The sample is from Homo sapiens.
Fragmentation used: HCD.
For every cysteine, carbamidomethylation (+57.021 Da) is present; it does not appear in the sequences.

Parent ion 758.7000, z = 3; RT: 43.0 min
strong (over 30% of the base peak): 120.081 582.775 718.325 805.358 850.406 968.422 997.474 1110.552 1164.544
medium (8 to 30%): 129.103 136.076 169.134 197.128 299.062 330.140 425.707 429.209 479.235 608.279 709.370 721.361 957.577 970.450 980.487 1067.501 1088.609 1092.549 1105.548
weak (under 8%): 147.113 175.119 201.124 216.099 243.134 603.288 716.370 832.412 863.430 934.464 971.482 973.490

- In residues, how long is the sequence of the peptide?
  Its length is 19 residues.

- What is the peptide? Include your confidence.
  HNQVEIEFLPVYSPSEEEK
Confidence: almost certain, 99%

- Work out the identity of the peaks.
  Imm-F	120.081
y1-H2O	129.103
Imm-Y	136.076
y1	147.113
PV-CO internal	169.134
PV internal	197.128
EI internal	243.134
b7^2	425.707
b4	479.235
y10^2	582.775
b5	608.279
y6	718.325
b6	721.361
y7	805.358
b7	850.406
y8	968.422
b8	997.474
b9-H2O	1092.549
b9	1110.552
y10	1164.544

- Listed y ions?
  y1, y6, y7, y8 and y10.

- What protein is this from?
  Lysophosphatidylcholine acyltransferase 1 (LPCAT1, Q8NF37), residues 266 to 284.

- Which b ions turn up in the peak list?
  b4, b5, b6, b7, b8 and b9.